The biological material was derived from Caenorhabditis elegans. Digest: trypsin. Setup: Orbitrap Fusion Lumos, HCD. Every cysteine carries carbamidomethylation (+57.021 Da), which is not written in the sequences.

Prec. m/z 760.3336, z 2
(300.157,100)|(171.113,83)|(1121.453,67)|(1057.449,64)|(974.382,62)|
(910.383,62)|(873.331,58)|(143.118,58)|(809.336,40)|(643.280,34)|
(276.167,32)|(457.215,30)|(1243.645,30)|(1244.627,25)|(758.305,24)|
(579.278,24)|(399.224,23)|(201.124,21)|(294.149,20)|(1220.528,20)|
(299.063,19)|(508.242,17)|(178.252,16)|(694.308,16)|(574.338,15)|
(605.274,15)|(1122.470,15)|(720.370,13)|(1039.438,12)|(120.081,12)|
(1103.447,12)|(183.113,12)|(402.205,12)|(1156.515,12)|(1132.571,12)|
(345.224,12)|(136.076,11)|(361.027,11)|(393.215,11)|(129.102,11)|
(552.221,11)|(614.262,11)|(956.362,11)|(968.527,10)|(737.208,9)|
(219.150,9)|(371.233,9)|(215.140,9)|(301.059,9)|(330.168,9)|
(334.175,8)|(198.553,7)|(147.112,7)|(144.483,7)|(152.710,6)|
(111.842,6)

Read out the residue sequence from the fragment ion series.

Precursor record: m/z 760.3336 | charge 2+ | neutral mass 1518.653 Da.

Reading the y ions from the C-terminus, with water plus a proton (19.018) as the start:
y1 147.112: +128.094 = K
y2 294.149: +147.037 = M(+15.99)
y3 457.215: +163.066 = Y
y? 643.280: +186.065 = a gap that could be W, or A + D, or E + G
y? 758.305: +115.025 = D
y? 873.331: +115.026 = a mass that would fit D
y? 974.382: +101.051 = T
y? 1121.453: +147.071 = F
y? 1220.528: +99.075 = V
Going from the last y ion to the whole peptide (MH+): 299.13 = a stretch of undetermined residues

Beginning at a proton (1.007), read the b ions from the N-terminus:
b2 171.113: +170.106 = a gap that could be A + V, or G + L/I
b3 300.157: +129.044 = E
b4 399.224: +99.067 = V

Result: {170.106}EVFT{115.026}D{186.065}YM[Oxidation]K, incomplete where a mass is shown.

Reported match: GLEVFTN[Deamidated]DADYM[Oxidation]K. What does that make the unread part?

- GL: calculated 170.106, observed 170.106
- N[Deamidated]: calculated 115.027, observed 115.026
- AD: calculated 186.064, observed 186.065
Whole peptide: calculated 1518.655 Da, measured 1518.653.

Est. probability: 0.99
Matched peaks:
* 120.081 = imm F
* 129.102 = y(1)-H2O
* 136.076 = imm Y
* 143.118 = a(2)
* 147.112 = y(1)
* 171.113 = b(2)
* 294.149 = y(2)
* 300.157 = b(3)
* 371.233 = a(4)
* 393.215 = y(3)-CH4SO
* 399.224 = b(4)
* 457.215 = y(3)
* 508.242 = y(4)-CH4SO
* 552.221 = y(9)-H2O++
* 579.278 = y(5)-CH4SO
* 643.280 = y(5)
* 694.308 = y(6)-CH4SO
* 758.305 = y(6)
* 809.336 = y(7)-CH4SO
* 873.331 = y(7)
* 910.383 = y(8)-CH4SO
* 956.362 = y(8)-H2O
* 974.382 = y(8)
* 1057.449 = y(9)-CH4SO
* 1103.447 = y(9)-H2O
* 1121.453 = y(9)
* 1156.515 = y(10)-CH4SO
* 1220.528 = y(10)